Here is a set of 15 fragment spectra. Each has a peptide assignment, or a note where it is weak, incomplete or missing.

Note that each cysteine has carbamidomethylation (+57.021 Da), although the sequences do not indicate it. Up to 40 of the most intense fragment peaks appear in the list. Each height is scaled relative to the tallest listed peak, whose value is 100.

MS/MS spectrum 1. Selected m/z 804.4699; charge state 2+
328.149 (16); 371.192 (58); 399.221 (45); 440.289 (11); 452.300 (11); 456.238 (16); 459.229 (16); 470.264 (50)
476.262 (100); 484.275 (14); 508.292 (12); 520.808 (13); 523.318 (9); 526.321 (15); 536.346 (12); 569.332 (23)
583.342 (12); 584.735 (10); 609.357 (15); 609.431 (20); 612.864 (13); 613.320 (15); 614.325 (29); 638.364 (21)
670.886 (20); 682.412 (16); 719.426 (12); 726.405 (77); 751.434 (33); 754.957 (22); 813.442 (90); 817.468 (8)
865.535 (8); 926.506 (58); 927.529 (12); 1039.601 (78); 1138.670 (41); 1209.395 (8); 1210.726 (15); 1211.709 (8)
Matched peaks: 476.262 [y4], 613.320 [y5 +H], 726.405 [y6 +L], 813.442 [y7 +S], 926.506 [y8 +L], 1039.601 [y9 +L], 1138.670 [y10 +V], 399.221 [b4], 470.264 [b5 +A], 569.332 [b6 +V], 682.412 [b7 +L], 459.229 [y4-NH3], 1211.709 [b12-H2O], 371.192 [internal-GLEA]
Proposed sequence: VGLEAVLLSLHPGFR (prob. 0.99)
Protein's organism: Mus musculus

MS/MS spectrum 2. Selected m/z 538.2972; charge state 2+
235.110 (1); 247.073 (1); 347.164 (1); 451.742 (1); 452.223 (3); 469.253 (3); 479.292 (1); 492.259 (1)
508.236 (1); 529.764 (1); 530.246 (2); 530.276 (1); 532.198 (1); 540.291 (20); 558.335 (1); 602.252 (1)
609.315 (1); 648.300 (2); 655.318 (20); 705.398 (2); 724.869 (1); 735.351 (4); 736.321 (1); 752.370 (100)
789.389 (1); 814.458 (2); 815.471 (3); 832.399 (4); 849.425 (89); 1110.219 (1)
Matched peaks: 469.253 [y3 +FFR], 540.291 [y4 +A], 655.318 [y5 +D], 752.370 [y6 +P], 849.425 [y7 +P], 452.223 [y3-NH3], 832.399 [y7-NH3]
Proposed sequence: LIPPDAFFR (prob. 0.99)
Protein's organism: Mus musculus

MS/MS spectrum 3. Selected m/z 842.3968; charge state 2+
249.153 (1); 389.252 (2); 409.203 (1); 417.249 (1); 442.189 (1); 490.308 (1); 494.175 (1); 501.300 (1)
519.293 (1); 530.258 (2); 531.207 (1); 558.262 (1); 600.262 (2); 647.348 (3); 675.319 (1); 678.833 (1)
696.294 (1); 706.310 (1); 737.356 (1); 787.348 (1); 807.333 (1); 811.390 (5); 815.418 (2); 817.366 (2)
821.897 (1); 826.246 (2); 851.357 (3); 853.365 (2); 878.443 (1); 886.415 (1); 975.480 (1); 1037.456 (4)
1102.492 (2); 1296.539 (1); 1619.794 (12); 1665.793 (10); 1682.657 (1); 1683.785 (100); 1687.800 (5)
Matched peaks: 530.258 [y4], 851.357 [y7 +SM(ox)S], 1037.456 [y9 +SV], 389.252 [b3 +KFL], 647.348 [b5 +EE], 600.262 [y5-NH3], 696.294 [y12-NH3++], 815.418 [b7-H2O], 1683.785 [prec]
Proposed sequence: KFLEESVSM(ox)SPEER (prob. 0.90)

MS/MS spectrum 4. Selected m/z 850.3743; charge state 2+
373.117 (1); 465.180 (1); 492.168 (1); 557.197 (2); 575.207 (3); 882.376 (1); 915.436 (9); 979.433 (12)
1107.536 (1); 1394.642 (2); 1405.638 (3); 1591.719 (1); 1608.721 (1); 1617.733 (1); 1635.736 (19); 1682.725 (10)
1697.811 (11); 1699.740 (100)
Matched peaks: 882.376 [y7], 979.433 [y8 +P], 1107.536 [y9 +K], 492.168 [b4], 915.436 [y8-CH4SO], 373.117 [b3-H2O], 575.207 [b5-H2O], 1699.740 [prec]
Proposed sequence: ETCTTKPGETCM(ox)IR (prob. 0.90)

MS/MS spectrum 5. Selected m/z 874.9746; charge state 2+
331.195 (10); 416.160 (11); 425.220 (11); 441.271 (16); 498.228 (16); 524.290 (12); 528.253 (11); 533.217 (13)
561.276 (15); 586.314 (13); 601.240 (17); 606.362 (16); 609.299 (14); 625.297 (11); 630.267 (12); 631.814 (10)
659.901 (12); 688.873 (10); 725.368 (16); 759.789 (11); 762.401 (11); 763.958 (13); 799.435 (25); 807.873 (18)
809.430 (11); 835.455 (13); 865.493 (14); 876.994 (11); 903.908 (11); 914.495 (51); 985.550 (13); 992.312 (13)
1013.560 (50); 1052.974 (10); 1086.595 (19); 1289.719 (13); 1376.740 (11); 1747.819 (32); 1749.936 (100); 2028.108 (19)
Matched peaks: 914.495 [y8], 1013.560 [y9 +V], 1289.719 [y11 +YL], 1376.740 [y12 +S], 688.873 [y12++], 835.455 [b8]
Proposed sequence: TTGLSYLVDDPLLSVR (prob. 0.90)
Protein's organism: Mus musculus

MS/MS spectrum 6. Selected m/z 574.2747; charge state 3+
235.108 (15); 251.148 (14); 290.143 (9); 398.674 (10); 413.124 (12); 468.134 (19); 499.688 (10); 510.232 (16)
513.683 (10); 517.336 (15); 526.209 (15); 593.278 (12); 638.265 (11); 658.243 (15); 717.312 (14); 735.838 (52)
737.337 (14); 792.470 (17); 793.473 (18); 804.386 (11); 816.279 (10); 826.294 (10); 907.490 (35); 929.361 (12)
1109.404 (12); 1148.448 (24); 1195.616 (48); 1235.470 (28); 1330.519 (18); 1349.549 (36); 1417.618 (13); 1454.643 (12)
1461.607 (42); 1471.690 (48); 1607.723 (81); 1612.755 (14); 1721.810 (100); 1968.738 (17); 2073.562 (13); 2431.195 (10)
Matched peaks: 517.336 [y5], 792.470 [y7 +FQ], 907.490 [y8 +D], 1195.616 [y10 +CK], 735.838 [y12++ +CD], 1607.723 [y13 +H], 251.148 [b2 +IH], 526.209 [b4 +CD], 929.361 [b7 +CKD], 1461.607 [b12], 1330.519 [b11-H2O], 413.124 [internal-HCD]
Proposed sequence: IHCDCKDFQGSLIK (prob. 0.99)

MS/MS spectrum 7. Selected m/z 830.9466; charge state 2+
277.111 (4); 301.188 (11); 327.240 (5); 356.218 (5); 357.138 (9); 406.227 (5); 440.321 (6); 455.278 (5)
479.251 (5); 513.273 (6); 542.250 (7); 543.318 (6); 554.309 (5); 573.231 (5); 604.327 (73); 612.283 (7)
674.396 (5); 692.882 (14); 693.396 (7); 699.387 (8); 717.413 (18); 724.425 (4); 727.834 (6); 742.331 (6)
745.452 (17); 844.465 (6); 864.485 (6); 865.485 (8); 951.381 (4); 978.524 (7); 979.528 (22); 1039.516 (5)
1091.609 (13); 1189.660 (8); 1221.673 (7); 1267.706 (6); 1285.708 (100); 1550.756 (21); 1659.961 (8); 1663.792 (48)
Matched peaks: 745.452 [y7], 1285.708 [y13], 692.882 [y14++ +V], 543.318 [y5-H2O], 1267.706 [y13-H2O], 357.138 [internal-PSGD]
Proposed sequence: FEVPSGDLAALLSSVR (prob. 0.60)

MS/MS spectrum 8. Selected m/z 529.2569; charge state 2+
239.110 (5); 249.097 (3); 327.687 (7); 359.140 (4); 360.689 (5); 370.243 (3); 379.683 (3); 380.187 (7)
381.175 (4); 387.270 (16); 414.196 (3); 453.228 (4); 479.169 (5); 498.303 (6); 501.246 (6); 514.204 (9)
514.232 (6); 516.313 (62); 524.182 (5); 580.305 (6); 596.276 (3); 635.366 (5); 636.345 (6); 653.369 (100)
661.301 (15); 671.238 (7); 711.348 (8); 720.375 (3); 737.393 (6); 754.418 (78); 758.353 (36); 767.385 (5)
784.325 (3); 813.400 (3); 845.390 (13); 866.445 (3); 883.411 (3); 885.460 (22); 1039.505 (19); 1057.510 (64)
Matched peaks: 387.270 [y3 +LVR], 516.313 [y4 +E], 653.369 [y5 +H], 754.418 [y6 +T], 885.460 [y7 +M], 671.238 [b6], 784.325 [b7 +L], 370.243 [y3-NH3], 498.303 [y4-H2O], 635.366 [y5-H2O], 636.345 [y5-NH3], 737.393 [y6-NH3], 1057.510 [prec]
Proposed sequence: GDMTHELVR (prob. 0.99)
Protein's organism: Mus musculus

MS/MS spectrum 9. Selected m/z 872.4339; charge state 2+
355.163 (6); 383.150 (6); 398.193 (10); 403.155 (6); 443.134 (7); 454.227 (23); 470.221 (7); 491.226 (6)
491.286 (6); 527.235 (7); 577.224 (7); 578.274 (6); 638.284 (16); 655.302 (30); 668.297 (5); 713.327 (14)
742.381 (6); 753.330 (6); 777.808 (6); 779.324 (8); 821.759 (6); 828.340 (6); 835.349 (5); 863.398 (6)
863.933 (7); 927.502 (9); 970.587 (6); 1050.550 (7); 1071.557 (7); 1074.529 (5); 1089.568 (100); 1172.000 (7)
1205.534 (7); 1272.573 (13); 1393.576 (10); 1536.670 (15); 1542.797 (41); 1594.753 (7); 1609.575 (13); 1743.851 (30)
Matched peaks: 1089.568 [y10], 1542.797 [y15], 655.302 [b7], 1071.557 [y10-H2O], 638.284 [b7-NH3], 863.933 [prec-NH3++], 1743.851 [prec], 355.163 [internal-EGAP], 454.227 [internal-PVEGA]
Proposed sequence: NSPVEGAPLSGQDMTLK (prob. 0.60)

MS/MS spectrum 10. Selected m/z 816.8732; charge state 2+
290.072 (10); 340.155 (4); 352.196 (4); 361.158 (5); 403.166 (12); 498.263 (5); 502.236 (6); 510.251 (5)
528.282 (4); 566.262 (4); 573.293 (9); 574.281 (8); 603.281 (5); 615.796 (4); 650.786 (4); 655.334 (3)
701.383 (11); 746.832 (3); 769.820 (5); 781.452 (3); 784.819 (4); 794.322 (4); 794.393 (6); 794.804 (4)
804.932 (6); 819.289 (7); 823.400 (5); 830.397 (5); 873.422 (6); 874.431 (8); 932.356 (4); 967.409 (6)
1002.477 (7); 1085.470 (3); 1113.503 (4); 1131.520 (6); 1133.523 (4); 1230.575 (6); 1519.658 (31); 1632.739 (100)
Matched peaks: 573.293 [y5], 701.383 [y6 +K], 873.422 [y8 +GD], 1002.477 [y9 +E], 1131.520 [y10 +E], 566.262 [y10++], 1230.575 [y11 +V], 615.796 [y11++], 1519.658 [y13 +CE], 403.166 [b3 +ICE], 502.236 [b4 +V], 932.356 [b8], 1113.503 [y10-H2O], 1632.739 [prec]
Proposed sequence: ICEVEEGDKPDVDK (prob. 0.99)
Protein's organism: Mus musculus

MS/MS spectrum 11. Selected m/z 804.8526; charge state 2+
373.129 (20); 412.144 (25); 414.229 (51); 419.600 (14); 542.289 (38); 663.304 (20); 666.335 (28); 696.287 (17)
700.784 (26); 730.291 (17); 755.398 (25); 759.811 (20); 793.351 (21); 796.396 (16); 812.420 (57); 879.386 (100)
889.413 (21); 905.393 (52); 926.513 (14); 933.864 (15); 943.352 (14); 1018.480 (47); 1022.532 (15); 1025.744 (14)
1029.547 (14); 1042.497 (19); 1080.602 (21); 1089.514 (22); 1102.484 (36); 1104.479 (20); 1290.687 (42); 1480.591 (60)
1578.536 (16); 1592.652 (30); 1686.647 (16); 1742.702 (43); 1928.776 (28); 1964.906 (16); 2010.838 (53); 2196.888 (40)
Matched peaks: 663.304 [y5], 879.386 [y7 +SE], 730.291 [b8]
Proposed sequence: SDQGGDAVSEEDMLR (prob. 0.60)

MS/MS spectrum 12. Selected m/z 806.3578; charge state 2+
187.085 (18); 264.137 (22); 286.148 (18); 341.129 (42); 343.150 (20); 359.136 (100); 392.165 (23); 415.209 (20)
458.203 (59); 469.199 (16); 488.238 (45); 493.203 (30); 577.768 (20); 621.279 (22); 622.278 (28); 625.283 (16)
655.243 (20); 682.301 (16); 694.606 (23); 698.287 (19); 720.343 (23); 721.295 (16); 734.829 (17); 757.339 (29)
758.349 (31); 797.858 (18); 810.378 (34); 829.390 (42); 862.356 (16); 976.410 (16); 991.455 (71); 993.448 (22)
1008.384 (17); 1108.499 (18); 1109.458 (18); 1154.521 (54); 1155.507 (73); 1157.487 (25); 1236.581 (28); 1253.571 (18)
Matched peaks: 757.339 [y6], 991.455 [y8 +YA], 1154.521 [y9 +Y], 577.768 [y9++], 1253.571 [y10 +V], 720.343 [y11++ +W], 359.136 [b3 +DGW], 458.203 [b4 +V], 488.238 [y4-H2O], 625.283 [y5-H2O], 810.378 [y7-H2O], 341.129 [b3-H2O], 797.858 [prec-NH3++]
Proposed sequence: DGWVYYANHTEEK (prob. 0.90)
Protein's organism: Mus musculus

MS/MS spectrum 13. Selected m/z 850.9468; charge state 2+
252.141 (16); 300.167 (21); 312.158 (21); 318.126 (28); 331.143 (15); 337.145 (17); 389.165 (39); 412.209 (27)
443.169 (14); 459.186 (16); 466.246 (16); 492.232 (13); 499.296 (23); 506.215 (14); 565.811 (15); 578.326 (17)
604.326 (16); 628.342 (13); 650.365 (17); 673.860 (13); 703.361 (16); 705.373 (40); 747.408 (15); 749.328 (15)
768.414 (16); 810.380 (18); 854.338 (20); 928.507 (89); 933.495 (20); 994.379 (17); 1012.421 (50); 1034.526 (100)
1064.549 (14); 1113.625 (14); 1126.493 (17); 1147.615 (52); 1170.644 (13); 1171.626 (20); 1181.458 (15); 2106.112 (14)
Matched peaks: 604.326 [y5], 705.373 [y6 +T], 933.495 [y8 +EV], 1034.526 [y9 +T], 1147.615 [y10 +L], 768.414 [b7], 312.158 [internal-DPV]
Proposed sequence: ELDPVLTEVTLMNAR (prob. 0.90)
Protein's organism: Mus musculus

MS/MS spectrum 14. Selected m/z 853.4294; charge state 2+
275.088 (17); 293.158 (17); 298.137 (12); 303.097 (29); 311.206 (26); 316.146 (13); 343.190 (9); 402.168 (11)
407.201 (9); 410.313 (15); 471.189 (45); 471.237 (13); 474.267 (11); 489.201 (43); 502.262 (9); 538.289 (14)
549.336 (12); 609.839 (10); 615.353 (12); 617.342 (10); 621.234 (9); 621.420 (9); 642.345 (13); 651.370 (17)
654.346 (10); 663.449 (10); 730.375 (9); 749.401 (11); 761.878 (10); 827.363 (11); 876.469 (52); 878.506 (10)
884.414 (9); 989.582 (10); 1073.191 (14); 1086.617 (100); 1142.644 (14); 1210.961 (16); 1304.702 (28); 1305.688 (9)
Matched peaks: 538.289 [y4], 651.370 [y5 +I], 876.469 [y7 +PQ], 989.582 [y8 +L], 1086.617 [y9 +P], 1304.702 [y11 +SM], 303.097 [b2 +(ac)-ME], 402.168 [b3 +V], 489.201 [b4 +S], 471.189 [b4-H2O], 502.262 [internal-PQIY], 549.336 [internal-PLPQI], 730.375 [internal-PQIYVE]
Proposed sequence: (ac)-MEVSMPLPQIYVEK (prob. 0.99)
Protein's organism: Mus musculus

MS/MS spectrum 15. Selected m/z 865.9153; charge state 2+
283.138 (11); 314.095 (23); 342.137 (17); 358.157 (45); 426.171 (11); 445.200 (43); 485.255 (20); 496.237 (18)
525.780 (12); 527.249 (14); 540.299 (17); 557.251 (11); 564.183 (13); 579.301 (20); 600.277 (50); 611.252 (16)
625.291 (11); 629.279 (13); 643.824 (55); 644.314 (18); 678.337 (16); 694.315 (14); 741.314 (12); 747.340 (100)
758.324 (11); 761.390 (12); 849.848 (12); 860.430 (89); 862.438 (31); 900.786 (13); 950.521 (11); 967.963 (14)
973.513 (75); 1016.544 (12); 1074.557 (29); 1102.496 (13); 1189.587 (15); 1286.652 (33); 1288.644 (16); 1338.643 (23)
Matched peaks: 485.255 [y3 +YFR], 600.277 [y4 +D], 747.340 [y5 +F], 860.430 [y6 +L], 973.513 [y7 +L], 1074.557 [y8 +T], 1189.587 [y9 +D], 1286.652 [y10 +P], 643.824 [y10++], 358.157 [b3 +LED], 445.200 [b4 +S], 758.324 [b7 +PDT], 678.337 [y11-H2O++], 540.299 [internal-PDTLL]
Proposed sequence: LEDSPDTLLFDYFR (prob. 0.99)
Protein's organism: Mus musculus

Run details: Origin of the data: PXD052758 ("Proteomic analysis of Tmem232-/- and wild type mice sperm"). The sample was prepared from Mus musculus. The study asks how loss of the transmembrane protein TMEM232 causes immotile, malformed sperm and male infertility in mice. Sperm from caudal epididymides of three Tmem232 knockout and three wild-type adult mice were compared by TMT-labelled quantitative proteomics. The protease used was trypsin. The mass spectrometer was timsTOF Pro. Fragments with a clear isotope pattern were recalculated as singly charged ions.